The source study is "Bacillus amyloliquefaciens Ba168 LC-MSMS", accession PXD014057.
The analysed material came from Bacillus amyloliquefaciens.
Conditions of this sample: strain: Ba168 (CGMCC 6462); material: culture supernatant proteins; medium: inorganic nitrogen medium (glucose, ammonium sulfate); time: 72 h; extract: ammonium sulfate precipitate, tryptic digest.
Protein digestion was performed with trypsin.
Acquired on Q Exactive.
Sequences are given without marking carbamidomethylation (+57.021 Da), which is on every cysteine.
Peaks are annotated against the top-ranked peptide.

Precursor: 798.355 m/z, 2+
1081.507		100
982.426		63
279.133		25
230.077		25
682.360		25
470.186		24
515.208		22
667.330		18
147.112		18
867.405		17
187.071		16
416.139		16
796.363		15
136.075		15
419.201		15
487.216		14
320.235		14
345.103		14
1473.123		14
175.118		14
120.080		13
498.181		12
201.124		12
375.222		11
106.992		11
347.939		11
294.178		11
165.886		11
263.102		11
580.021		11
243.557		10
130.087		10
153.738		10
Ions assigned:
| m/z | ion |
|---|---|
| 1081.507 | y9 |
| 982.426 | y8 |
| 230.077 | internal DN |
| 515.208 | b5 |
| 667.330 | y5 |
| 147.112 | y1 |
| 867.405 | y7 |
| 187.071 | b2 |
| 416.139 | b4 |
| 796.363 | y6 |
| 136.075 | immonium Y |
| 487.216 | a5 |
| 345.103 | internal DDN |
| 498.181 | b5-NH3 |
| 375.222 | y3 |
| 130.087 | y1-NH3 |
Peptide call: ADDNVVDAEYEEVK - confident, 99%
Elemental formula: C67H102N16O29
Explained intensity: 62%
Cleavages seen: 9 of 13
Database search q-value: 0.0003
Protein match: Chaperone protein DnaK (dnaK, A0AAP3YCW6)
Position in protein: 593-606
Protein's organism: Bacillus amyloliquefaciens
Neutral mass: 1594.695 Da
Residues the ladder does not order: A1-D2, D3-N4, Y10-E11, E12-V13